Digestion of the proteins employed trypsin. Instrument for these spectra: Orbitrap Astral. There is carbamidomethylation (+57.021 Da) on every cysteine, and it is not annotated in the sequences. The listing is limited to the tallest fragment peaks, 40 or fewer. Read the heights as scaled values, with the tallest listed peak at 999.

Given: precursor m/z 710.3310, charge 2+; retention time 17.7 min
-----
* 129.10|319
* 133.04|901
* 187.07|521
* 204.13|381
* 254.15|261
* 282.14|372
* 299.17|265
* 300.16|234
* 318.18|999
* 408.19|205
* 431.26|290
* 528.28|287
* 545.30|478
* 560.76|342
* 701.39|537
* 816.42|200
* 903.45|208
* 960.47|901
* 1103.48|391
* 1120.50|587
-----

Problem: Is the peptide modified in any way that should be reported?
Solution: No reportable modification.

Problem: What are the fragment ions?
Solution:
mz,ion
129.10,y1-H2O
133.04,imm. C(cam)
187.07,b2
204.13,y2
282.14,b3-H2O
300.16,b3
318.18,y3
431.26,y4
528.28,y5-NH3
545.30,y5
560.76,y11++
701.39,y7
816.42,y8
903.45,y9
960.47,y10
1103.48,y11-NH3
1120.50,y11

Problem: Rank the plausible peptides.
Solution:
  EGICGSDGVNINGK - secure

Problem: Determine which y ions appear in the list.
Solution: y2, y3, y4, y5, y7, y8, y9, y10 and y11.